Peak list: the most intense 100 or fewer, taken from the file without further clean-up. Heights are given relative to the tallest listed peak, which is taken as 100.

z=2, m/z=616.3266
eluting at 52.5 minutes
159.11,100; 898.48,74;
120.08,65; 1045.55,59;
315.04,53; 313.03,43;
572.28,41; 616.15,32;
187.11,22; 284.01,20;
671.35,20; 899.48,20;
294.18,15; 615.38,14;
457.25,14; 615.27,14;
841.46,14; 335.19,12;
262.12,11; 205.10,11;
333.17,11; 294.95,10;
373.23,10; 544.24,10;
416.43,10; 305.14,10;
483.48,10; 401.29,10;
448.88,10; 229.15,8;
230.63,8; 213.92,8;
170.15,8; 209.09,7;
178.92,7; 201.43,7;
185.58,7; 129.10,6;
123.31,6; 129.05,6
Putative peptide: SVFGGLVN(+0.98)YFK
Reliability: secure, 99%
Lower-ranked matches: none
Modified residues: deamidation on N8; Precursor error: +8.3 ppm; Share of listed intensity explained: 57%; Backbone bonds with an ion: 7 of 10; Organism: Homo sapiens; Observed mass: 1230.639 Da; Order taken from the database: S1-V2, G5-L6, F10-K11
Interpreted peaks: 159.11 [a2+] | 898.48 [y8+] | 120.08 [immonium F] | 1045.55 [y9+] | 572.28 [y4+] | 187.11 [b2+] | 671.35 [y5+] | 899.48 [y8+ isotope] | 294.18 [y2+] | 457.25 [y3+] | 841.46 [y7+] | 262.12 [FGG internal] | 205.10 [FG internal] | 129.10 [y1-H2O+]

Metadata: Biological source: Homo sapiens. Protease for the digest: trypsin. Fragmentation: HCD.